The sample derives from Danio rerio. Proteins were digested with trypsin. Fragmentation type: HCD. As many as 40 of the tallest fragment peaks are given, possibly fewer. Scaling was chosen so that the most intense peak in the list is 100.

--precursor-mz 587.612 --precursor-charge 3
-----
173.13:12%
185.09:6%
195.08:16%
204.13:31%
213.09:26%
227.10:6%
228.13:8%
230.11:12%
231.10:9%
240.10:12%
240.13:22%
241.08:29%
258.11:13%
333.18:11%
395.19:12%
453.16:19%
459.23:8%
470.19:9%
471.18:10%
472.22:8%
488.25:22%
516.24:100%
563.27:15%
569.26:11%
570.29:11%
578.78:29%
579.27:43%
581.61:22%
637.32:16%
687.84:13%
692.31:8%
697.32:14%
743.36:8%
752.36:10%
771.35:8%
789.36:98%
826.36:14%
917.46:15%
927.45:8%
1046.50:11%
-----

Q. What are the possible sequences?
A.
* QEETVQEKPETEEGK - 99%

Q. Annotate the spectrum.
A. y2 (204.13), y3 (333.18), y5 (563.27), y6 (692.31), y7 (789.36), y7^2+ (395.19), y8 (917.46), y8^2+ (459.23), y9 (1046.50), y11^2+ (637.32), y12^2+ (687.84), y13^2+ (752.36), b2 (258.11), y7-H2O (771.35), y10-H2O^2+ (578.78), y10-NH3^2+ (579.27), y13-H2O^2+ (743.36), b2-H2O (240.10), b2-NH3 (241.08), b4-H2O (470.19), b4-NH3 (471.18), b5-H2O (569.26), b6-H2O (697.32), b7-H2O (826.36), a2 (230.11), p-H2O^3+ (581.61), int. ET-H2O (213.09), int. PE (227.10), int. VQ (228.13), int. ET (231.10)

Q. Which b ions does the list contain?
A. b2.